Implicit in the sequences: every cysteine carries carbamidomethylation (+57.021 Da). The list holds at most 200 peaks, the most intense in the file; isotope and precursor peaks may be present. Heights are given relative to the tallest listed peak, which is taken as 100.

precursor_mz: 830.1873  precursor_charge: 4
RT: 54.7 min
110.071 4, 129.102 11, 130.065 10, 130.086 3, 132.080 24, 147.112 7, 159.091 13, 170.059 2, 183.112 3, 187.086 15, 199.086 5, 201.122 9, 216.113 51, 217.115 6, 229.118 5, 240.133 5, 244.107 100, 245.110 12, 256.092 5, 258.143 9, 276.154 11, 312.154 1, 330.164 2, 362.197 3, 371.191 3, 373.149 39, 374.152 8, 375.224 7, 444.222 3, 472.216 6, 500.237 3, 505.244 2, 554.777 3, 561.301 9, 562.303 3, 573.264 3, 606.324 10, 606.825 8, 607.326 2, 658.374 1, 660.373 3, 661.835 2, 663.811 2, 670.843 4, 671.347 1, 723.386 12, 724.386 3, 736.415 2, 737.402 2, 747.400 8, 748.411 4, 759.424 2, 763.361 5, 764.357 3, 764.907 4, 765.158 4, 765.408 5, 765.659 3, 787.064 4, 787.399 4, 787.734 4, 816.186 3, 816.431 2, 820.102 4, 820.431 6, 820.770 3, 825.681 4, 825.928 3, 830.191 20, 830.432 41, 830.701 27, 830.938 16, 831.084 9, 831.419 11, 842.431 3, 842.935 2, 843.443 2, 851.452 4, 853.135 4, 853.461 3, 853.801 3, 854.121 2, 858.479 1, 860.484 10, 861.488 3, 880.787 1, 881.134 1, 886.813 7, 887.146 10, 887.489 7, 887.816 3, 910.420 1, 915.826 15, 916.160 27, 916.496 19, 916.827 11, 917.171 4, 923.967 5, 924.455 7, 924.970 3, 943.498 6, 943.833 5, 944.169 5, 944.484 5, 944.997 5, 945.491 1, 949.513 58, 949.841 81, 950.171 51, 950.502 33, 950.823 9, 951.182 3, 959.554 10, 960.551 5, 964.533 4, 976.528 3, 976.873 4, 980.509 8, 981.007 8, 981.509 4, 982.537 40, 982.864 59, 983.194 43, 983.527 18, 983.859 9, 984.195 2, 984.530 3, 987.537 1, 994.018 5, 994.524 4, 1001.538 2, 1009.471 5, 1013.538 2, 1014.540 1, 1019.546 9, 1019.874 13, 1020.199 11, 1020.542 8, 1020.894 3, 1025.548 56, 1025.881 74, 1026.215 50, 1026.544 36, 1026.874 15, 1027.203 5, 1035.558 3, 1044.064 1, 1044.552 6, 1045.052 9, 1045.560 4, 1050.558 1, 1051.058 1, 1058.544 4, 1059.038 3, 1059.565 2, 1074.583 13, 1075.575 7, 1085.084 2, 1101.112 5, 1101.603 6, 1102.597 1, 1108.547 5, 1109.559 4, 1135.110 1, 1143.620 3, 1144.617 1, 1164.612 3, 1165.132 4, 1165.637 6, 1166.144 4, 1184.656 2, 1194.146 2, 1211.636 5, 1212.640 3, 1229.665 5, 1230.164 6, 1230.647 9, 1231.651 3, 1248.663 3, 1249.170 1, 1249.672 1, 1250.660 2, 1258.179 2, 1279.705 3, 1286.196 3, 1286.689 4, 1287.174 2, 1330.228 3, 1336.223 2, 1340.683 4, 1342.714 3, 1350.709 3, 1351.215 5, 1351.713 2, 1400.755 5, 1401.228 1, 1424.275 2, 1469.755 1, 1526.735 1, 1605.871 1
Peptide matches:
1. GWEVTSTVEKIKIYTLEEHDVLSVWVEK (99%)
Molecular formula: C153H237N35O47
Calculated mass: 3316.7231 Da
Precursor error: -0.9 ppm
Share of listed intensity explained: 70%
Cleavages seen: 23 of 27
Organism: Homo sapiens
Neutral mass: 3316.720 Da
Ions assigned:
147.112  y1
276.154  y2
375.224  y3
561.301  y4
660.373  y5
747.400  y6
860.484  y7
959.554  y8
1074.583  y9
1211.636  y10
606.324  y10(2+)
1340.683  y11
670.843  y11(2+)
842.431  y14(2+)
923.967  y15(2+)
980.509  y16(2+)
1044.552  y17(2+)
1165.132  y19(2+)
1229.665  y20(2+)
853.135  y21(3+)
886.813  y22(3+)
915.826  y23(3+)
949.513  y24(3+)
982.537  y25(3+)
1025.548  y26(3+)
244.107  b2
373.149  b3
472.216  b4
573.264  b5
1230.647  b11
736.415  b13(2+)
787.064  b20(3+)
129.102  y1-H2O
130.086  y1-NH3
258.143  y2-H2O
661.835  y11-H2O(2+)
1035.558  y17-H2O(2+)
1045.052  b18-H2O(2+)
216.113  a2
444.222  a4
825.681  p-H2O(4+)
825.928  p-NH3(4+)
830.191  p(4+)
183.112  int(VT-H2O)
201.122  int(VT)
229.118  int(EV)
312.154  int(EVT-H2O)
330.164  int(EVT)
110.071  imm H
159.091  imm W
217.115  a2+i
245.110  b2+i
374.152  b3+i
562.303  y4+i
606.825  y10(2+)+i
607.326  y10(2+)+2i
671.347  y11(2+)+i
787.399  b20(3+)+i
787.734  b20(3+)+2i
842.935  y14(2+)+i
843.443  y14(2+)+2i
861.488  y7+i
887.146  y22(3+)+i
887.489  y22(3+)+2i
887.816  y22(3+)+3i
916.160  y23(3+)+i
916.496  y23(3+)+2i
916.827  y23(3+)+3i
949.841  y24(3+)+i
950.171  y24(3+)+2i
950.502  y24(3+)+3i
960.551  y8+i
981.007  y16(2+)+i
981.509  y16(2+)+2i
982.864  y25(3+)+i
983.194  y25(3+)+2i
983.527  y25(3+)+3i
1025.881  y26(3+)+i
1026.215  y26(3+)+2i
1026.544  y26(3+)+3i
1045.560  b18-H2O(2+)+i
1165.637  y19(2+)+i
1166.144  y19(2+)+2i
1212.640  y10+i
1230.164  y20(2+)+i
1231.651  b11+i

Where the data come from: The sample was prepared from Homo sapiens. The sample was digested using trypsin. Fragmentation by HCD.